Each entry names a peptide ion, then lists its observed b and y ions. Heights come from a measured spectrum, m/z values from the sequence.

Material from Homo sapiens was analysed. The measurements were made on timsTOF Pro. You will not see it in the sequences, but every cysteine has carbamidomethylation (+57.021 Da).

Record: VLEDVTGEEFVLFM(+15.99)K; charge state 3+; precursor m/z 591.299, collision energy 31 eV
mz=294.1482 height=100 assignment=y2
mz=400.7224 height=42 assignment=y6(2+)
mz=441.2166 height=81 assignment=y3
mz=457.2293 height=74 assignment=b4
mz=529.7650 height=18 assignment=y8(2+)
mz=554.3007 height=89 assignment=y4
mz=556.2977 height=30 assignment=b5
mz=653.3691 height=73 assignment=y5
mz=714.3668 height=39 assignment=b7
mz=800.4375 height=20 assignment=y6
mz=843.4094 height=64 assignment=b8
mz=1058.5227 height=14 assignment=y8
mz=1119.5205 height=68 assignment=b10
mz=1218.5889 height=36 assignment=b11

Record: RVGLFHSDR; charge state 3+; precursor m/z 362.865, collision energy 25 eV
mz=257.6221 height=36 assignment=y4(2+)
mz=290.1459 height=14 assignment=y2
mz=313.1983 height=32 assignment=b3
mz=377.1779 height=100 assignment=y3
mz=426.2823 height=37 assignment=b4
mz=514.2368 height=67 assignment=y4
mz=573.3508 height=23 assignment=b5
mz=661.3052 height=25 assignment=y5

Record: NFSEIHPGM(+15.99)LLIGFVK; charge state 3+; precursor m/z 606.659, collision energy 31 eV
mz=246.1812 height=40 assignment=y2
mz=450.2711 height=100 assignment=y4
mz=478.1932 height=36 assignment=b4
mz=545.8201 height=29 assignment=y10(2+)
mz=563.3552 height=23 assignment=y5
mz=614.3495 height=7 assignment=y11(2+)
mz=670.8916 height=35 assignment=y12(2+)
mz=676.4392 height=30 assignment=y6
mz=728.3362 height=17 assignment=b6
mz=735.4129 height=38 assignment=y13(2+)
mz=778.9289 height=34 assignment=y14(2+)
mz=789.5233 height=19 assignment=y7
mz=852.4631 height=30 assignment=y15(2+)
mz=936.5587 height=25 assignment=y8
mz=993.5801 height=15 assignment=y9
mz=1090.6329 height=8 assignment=y10

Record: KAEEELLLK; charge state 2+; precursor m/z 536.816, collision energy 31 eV
mz=260.1969 height=30 assignment=y2
mz=329.1819 height=35 assignment=b3
mz=373.2809 height=100 assignment=y3
mz=458.2245 height=27 assignment=b4
mz=486.3650 height=40 assignment=y4
mz=587.2672 height=62 assignment=b5
mz=615.4076 height=28 assignment=y5
mz=700.3512 height=59 assignment=b6
mz=744.4502 height=52 assignment=y6
mz=813.4352 height=51 assignment=b7
mz=873.4928 height=61 assignment=y7
mz=926.5193 height=12 assignment=b8
mz=944.5299 height=50 assignment=y8

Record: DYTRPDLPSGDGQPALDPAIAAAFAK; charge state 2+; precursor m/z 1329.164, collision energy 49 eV
mz=507.2926 height=16 assignment=y5
mz=691.4138 height=80 assignment=y7
mz=748.3260 height=64 assignment=b6
mz=859.5036 height=100 assignment=y9
mz=958.4629 height=34 assignment=b8
mz=1217.5433 height=72 assignment=b11

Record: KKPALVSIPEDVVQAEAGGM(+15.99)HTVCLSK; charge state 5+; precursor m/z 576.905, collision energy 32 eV
mz=234.1448 height=67 assignment=y2
mz=257.1972 height=51 assignment=b2
mz=347.2289 height=41 assignment=y3
mz=362.7394 height=47 assignment=b7(2+)
mz=422.7209 height=26 assignment=y7(2+)
mz=425.2871 height=29 assignment=b4
mz=507.2596 height=56 assignment=y4
mz=532.3292 height=49 assignment=b10(2+)
mz=538.3712 height=100 assignment=b5
mz=553.2601 height=77 assignment=y10(2+)
mz=588.7786 height=57 assignment=y11(2+)
mz=589.8426 height=53 assignment=b11(2+)
mz=606.3279 height=36 assignment=y5
mz=637.4396 height=34 assignment=b6
mz=639.3768 height=78 assignment=b12(2+)
mz=653.2999 height=45 assignment=y12(2+)
mz=688.8185 height=73 assignment=y13(2+)
mz=688.9110 height=36 assignment=b13(2+)
mz=707.3756 height=58 assignment=y6
mz=724.4716 height=100 assignment=b7
mz=837.5557 height=26 assignment=b8
mz=844.4346 height=37 assignment=y7
mz=1048.4915 height=95 assignment=y9
mz=1105.5128 height=22 assignment=y10
mz=1176.5500 height=9 assignment=y11
mz=1178.6780 height=45 assignment=b11

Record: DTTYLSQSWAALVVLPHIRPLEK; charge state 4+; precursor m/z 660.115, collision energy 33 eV
mz=318.1296 height=23 assignment=b3
mz=446.7718 height=45 assignment=y7(2+)
mz=481.1929 height=27 assignment=b4
mz=495.2982 height=73 assignment=y8(2+)
mz=601.3744 height=57 assignment=y10(2+)
mz=642.3933 height=26 assignment=y5
mz=650.9086 height=77 assignment=y11(2+)
mz=707.4507 height=100 assignment=y12(2+)
mz=742.9692 height=81 assignment=y13(2+)
mz=755.4774 height=60 assignment=y6
mz=778.4878 height=66 assignment=y14(2+)
mz=892.5363 height=54 assignment=y7
mz=896.3996 height=45 assignment=b8
mz=915.0435 height=42 assignment=y16(2+)
mz=989.5891 height=21 assignment=y8
mz=1102.6731 height=26 assignment=y9
mz=1201.7416 height=41 assignment=y10
mz=1300.8099 height=24 assignment=y11

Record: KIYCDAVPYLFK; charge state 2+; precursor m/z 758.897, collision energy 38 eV
mz=294.1812 height=43 assignment=y2
mz=405.2496 height=19 assignment=b3
mz=407.2653 height=19 assignment=y3
mz=565.2803 height=6 assignment=b4
mz=570.3286 height=10 assignment=y4
mz=667.3813 height=100 assignment=y5
mz=680.3073 height=30 assignment=b5
mz=751.3444 height=22 assignment=b6
mz=766.4498 height=14 assignment=y6
mz=837.4869 height=15 assignment=y7
mz=850.4128 height=49 assignment=b7
mz=947.4655 height=12 assignment=b8
mz=952.5139 height=5 assignment=y8
mz=1110.5288 height=19 assignment=b9
mz=1112.5446 height=11 assignment=y9
mz=1223.6129 height=20 assignment=b10
mz=1275.6078 height=19 assignment=y10
mz=1370.6813 height=9 assignment=b11
mz=1388.6919 height=10 assignment=y11

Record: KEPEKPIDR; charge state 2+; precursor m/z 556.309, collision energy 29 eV
mz=355.1976 height=40 assignment=b3
mz=403.2299 height=57 assignment=y3
mz=500.2827 height=61 assignment=y4
mz=628.3777 height=100 assignment=y5
mz=757.4203 height=75 assignment=y6
mz=854.4730 height=70 assignment=y7
mz=937.4989 height=54 assignment=b8
mz=983.5156 height=57 assignment=y8

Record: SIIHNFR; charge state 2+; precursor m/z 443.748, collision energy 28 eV
mz=322.1874 height=21 assignment=y2
mz=436.2303 height=59 assignment=y3
mz=565.3093 height=17 assignment=b5
mz=573.2892 height=100 assignment=y4
mz=686.3733 height=51 assignment=y5
mz=799.4573 height=14 assignment=y6

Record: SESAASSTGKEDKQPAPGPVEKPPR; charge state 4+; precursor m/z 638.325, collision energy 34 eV
mz=217.0819 height=88 assignment=b2
mz=304.1139 height=69 assignment=b3
mz=363.2189 height=71 assignment=y6(2+)
mz=369.2245 height=73 assignment=y3
mz=411.7452 height=58 assignment=y7(2+)
mz=440.2560 height=82 assignment=y8(2+)
mz=446.1881 height=53 assignment=b5
mz=488.7823 height=100 assignment=y9(2+)
mz=497.3195 height=73 assignment=y4
mz=524.3009 height=93 assignment=y10(2+)
mz=533.2202 height=77 assignment=b6
mz=572.8273 height=12 assignment=y11(2+)
mz=626.3621 height=36 assignment=y5
mz=639.7941 height=52 assignment=b13(2+)
mz=758.4175 height=80 assignment=y14(2+)
mz=822.4832 height=58 assignment=y7
mz=822.9388 height=71 assignment=y15(2+)
mz=836.3947 height=65 assignment=b17(2+)
mz=879.5047 height=35 assignment=y8
mz=915.4971 height=29 assignment=y17(2+)
mz=976.5574 height=58 assignment=y9
mz=1047.5946 height=36 assignment=y10
mz=1144.6473 height=30 assignment=y11

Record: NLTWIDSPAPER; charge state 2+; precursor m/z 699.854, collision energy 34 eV
mz=228.1343 height=40 assignment=b2
mz=329.1819 height=8 assignment=b3
mz=401.2143 height=39 assignment=y3
mz=472.2514 height=16 assignment=y4
mz=515.2612 height=15 assignment=b4
mz=569.3042 height=30 assignment=y5
mz=628.3453 height=41 assignment=b5
mz=656.3362 height=57 assignment=y6
mz=743.3723 height=32 assignment=b6
mz=771.3632 height=83 assignment=y7
mz=830.4043 height=23 assignment=b7
mz=884.4472 height=100 assignment=y8
mz=998.4942 height=26 assignment=b9
mz=1070.5265 height=48 assignment=y9
mz=1171.5742 height=26 assignment=y10